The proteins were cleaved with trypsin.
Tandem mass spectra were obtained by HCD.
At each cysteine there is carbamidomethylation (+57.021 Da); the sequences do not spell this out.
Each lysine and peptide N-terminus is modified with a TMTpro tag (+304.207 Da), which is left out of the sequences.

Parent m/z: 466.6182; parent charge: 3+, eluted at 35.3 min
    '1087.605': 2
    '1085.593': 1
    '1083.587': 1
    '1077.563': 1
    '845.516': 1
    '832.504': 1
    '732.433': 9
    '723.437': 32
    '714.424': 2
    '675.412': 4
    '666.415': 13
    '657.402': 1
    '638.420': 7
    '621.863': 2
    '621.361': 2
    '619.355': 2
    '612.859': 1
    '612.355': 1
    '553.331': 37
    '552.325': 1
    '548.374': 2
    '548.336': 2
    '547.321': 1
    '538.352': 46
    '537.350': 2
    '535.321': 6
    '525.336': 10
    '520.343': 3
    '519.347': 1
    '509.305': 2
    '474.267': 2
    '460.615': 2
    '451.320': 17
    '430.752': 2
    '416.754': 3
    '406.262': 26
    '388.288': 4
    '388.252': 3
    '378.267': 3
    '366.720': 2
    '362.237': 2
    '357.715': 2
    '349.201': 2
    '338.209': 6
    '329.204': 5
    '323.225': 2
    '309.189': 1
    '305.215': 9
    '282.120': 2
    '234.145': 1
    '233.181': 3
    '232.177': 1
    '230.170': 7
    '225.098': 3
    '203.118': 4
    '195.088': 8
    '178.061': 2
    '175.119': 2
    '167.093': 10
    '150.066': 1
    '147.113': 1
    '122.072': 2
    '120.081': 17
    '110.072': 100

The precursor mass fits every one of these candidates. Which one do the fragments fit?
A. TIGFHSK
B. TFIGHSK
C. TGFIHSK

Candidate B. Matched b and y ions per candidate: 9 for A, 13 for B and 8 for C.

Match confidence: near certain
Marked peaks:
110.072	immonium H
120.081	immonium F
167.093	internal-GH-28
195.088	internal-GH
225.098	internal-HS
282.120	internal-GHS
305.215	cleaved tag
329.204	y3-18(2+)
338.209	y3(2+)
357.715	y4-18(2+)
366.720	y4(2+)
378.267	a1
406.262	b1
430.752	b5(2+)
451.320	y1
460.615	parent-18(3+)
474.267	b6(2+)
520.343	y2-18
525.336	a2
535.321	b2-18
538.352	y2
553.331	b2
638.420	a3
657.402	y3-18
666.415	b3
675.412	y3
714.424	y4-18
723.437	b4
732.433	y4
845.516	y5